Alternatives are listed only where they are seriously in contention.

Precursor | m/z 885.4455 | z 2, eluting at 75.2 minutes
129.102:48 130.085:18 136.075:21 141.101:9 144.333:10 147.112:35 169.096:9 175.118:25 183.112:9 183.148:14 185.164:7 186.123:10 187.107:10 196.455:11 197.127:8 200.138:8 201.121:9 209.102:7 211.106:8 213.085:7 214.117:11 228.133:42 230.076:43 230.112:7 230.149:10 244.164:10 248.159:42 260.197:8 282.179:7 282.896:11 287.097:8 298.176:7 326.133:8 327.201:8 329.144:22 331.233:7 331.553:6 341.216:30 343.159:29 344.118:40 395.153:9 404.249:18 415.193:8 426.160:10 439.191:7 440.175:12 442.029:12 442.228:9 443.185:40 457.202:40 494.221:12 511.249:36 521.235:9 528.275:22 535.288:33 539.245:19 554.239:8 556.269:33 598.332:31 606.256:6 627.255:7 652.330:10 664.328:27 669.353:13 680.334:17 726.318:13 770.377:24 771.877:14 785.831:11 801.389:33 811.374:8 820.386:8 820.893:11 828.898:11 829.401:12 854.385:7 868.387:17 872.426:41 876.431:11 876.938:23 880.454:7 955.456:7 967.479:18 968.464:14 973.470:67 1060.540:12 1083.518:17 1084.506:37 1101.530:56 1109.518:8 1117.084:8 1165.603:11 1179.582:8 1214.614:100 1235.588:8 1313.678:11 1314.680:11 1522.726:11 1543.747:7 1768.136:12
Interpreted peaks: 147.11 = y1 +K, 248.16 = y2 +T, 404.25 = y4 +GV, 535.29 = y5 +M, 664.33 = y6 +E, 801.39 = y7 +H, 872.43 = y8 +A, 973.47 = y9 +T, 1101.53 = y10 +Q, 1214.61 = y11 +L, 1313.68 = y12 +V, 771.88 = y14(2+) +DN, 828.90 = y15(2+) +N, 228.13 = b2 +IN, 343.16 = b3 +D, 457.20 = b4 +N, 556.27 = b5 +V, 669.35 = b6 +L, 1235.59 = b11, 1522.73 = b14 +MGV, 129.10 = y1-18, 130.09 = y1-17, 230.15 = y2-18, 955.46 = y9-18, 1083.52 = y10-18, 1084.51 = y10-17, 820.39 = y15-17(2+), 211.11 = b2-17, 326.13 = b3-17, 439.19 = b4-18, 440.18 = b4-17, 539.25 = b5-17, 652.33 = b6-17, 880.45 = b8-18, 200.14 = a2, 528.28 = a5, 876.43 = precursor-18(2+), 183.11 = internal VT-18, 186.12 = internal NV-28, 201.12 = internal VT, 209.10 = internal AH, 214.12 = internal NV, 230.08 = internal ND, 230.11 = internal QT, 327.20 = internal NVL, 329.14 = internal DNV, 341.22 = internal VLQ, 344.12 = internal NDN, 442.23 = internal DNVL, 443.19 = internal NDNV, 820.89 = y15-17(2+) isotope, 829.40 = y15(2+) isotope, 876.94 = precursor-18(2+) isotope, 1314.68 = y12 isotope
Peptide candidates:
#1 INDNVLQTAHEMGVTK, 99%
Modified residues: none
Precursor mass error: -0.8 ppm
Matched intensity: 69%
Backbone bonds with an ion: 14 of 15
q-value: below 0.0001
Protein's organism: Sparus aurata
Observed mass: 1768.876 Da

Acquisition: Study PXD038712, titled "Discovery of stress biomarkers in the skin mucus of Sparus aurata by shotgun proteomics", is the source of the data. Taxonomy: Sparus aurata. The sample: material: skin mucus; treatment: hypoxia. Peptides were produced with trypsin as the protease. Mass spectrometer used: Q Exactive.